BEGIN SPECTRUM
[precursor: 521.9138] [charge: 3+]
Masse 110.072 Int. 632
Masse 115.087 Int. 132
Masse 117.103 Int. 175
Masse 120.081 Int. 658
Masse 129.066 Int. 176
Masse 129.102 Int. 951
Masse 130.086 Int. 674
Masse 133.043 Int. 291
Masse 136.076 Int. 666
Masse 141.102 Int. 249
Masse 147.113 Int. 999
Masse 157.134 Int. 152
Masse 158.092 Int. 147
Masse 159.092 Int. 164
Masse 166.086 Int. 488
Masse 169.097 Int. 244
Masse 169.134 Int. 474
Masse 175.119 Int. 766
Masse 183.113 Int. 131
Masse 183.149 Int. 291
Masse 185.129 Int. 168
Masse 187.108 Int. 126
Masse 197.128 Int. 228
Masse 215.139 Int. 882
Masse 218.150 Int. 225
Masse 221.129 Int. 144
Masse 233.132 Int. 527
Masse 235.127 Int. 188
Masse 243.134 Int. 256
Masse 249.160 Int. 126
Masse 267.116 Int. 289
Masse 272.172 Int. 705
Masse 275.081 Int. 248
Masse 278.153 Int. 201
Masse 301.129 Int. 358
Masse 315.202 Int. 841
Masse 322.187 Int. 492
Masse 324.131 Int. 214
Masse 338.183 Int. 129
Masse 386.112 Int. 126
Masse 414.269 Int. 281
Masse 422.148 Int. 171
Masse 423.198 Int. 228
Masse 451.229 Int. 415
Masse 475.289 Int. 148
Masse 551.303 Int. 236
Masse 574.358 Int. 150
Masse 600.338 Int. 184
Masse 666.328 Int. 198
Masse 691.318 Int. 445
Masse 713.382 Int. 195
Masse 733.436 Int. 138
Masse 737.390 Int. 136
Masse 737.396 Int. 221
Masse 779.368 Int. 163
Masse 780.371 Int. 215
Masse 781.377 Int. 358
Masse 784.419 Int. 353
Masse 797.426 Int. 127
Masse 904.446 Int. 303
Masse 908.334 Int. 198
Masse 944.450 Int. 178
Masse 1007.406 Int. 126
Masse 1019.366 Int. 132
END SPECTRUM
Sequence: LEC[+57.0215]NFYHADVPAK
Probability: 99%
Error: +0.5 ppm
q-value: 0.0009
Order not fixed by the main ion series: L1-E2, C3-Y6, A8-D9
Interpreted peaks:
- y1, 147.113
- y1-H2O, 129.102
- a2, 215.139
- y3, 315.202
- y1-NH3, 130.086
- immonium Y, 136.076
- immonium F, 120.081
- immonium H, 110.072
- immonium C(cam), 133.043
- y4, 414.269
- b2, 243.134
- int(HADV), 423.198
- y2, 218.150
- y7, 737.396
- int(HAD), 324.131
- y6, 600.338
- int(C[+57.0215]NF), 422.148

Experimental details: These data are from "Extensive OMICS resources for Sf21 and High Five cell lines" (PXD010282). Species in the dataset: Spodoptera frugiperda and Trichoplusia ni. Experimental condition: strain: Sf21; material: cells; extract: tryptic peptides, high pH reversed-phase prefractionated; method: MaxQuant Andromeda peak list, HCD FTMS. Digestion of the proteins employed trypsin. The software merged each recognised isotope cluster into one peak at charge 1.